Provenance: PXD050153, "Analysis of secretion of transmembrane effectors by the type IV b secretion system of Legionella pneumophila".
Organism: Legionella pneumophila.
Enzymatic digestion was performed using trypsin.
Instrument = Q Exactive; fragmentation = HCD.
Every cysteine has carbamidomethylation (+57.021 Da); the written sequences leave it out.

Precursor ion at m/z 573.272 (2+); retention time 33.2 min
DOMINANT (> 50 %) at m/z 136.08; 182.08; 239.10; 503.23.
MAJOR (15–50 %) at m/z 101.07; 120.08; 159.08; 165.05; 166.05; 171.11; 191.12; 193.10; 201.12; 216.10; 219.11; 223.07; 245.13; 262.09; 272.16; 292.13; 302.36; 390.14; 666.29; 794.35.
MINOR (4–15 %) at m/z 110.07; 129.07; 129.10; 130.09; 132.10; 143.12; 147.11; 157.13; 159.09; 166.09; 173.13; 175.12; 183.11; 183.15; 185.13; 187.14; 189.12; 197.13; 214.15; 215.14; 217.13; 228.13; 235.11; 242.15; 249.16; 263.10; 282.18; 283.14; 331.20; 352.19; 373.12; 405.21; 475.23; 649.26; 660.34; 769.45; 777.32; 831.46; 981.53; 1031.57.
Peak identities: 101.07 immonium Q, 136.08 immonium Y, 143.12 int(IG-CO), 171.11 int(IG), 182.08 y1, 214.15 int(QL-CO), 239.10 y2, 242.15 int(QL), 262.09 b2, 292.13 int(YQ), 352.19 y3, 373.12 b3-NH3, 390.14 b3, 405.21 int(QLY), 475.23 a4, 503.23 b4, 649.26 b5-NH3, 666.29 b5, 777.32 b6-NH3, 794.35 b6
Rank 1: M[Oxidation]NQLYQIGY - 0.99
Calculated mass: 1144.5223 Da
Precursor neutral mass: 1144.529 Da
Specificity: one end was not made by the enzyme
Stretches of unproven order: M1-N2